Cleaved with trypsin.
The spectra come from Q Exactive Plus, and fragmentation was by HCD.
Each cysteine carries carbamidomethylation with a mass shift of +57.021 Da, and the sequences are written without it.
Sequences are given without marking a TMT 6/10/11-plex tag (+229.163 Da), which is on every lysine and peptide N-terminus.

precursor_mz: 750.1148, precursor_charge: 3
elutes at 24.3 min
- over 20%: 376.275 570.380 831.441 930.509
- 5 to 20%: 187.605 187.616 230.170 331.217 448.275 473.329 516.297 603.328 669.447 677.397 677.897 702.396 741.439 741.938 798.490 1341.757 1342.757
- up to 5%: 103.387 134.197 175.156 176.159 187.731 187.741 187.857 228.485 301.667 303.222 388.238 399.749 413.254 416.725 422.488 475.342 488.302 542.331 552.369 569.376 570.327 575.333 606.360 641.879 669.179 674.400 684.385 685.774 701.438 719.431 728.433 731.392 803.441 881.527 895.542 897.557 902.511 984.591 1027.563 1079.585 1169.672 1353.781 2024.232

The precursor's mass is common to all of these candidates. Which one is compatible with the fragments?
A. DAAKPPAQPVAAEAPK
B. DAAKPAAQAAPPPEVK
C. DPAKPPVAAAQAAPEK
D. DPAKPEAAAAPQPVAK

(B)

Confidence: very strong, 99%
Peak assignments: 230.170 (cleaved tag), 376.275 (y1), 388.238 (a2), 399.749 (y5++), 448.275 (y6++), 475.342 (y2), 542.331 (b7++), 606.360 (b8++), 641.879 (b9++), 677.397 (b10++), 677.897 (b10++ M+1), 701.438 (y4), 798.490 (y5), 881.527 (y13++), 895.542 (y6), 1353.781 (b10)
Probable co-eluting peptide: TGQSVEVPPK, 2+, precursor 750.45. Ions: 473.329 (y2), 516.297 (b3), 570.380 (y3), 603.328 (b4), 669.447 (y4), 702.396 (b5), 831.441 (b6), 897.557 (y6), 930.509 (b7), 984.591 (y7), 1027.563 (b8), 1169.672 (y9)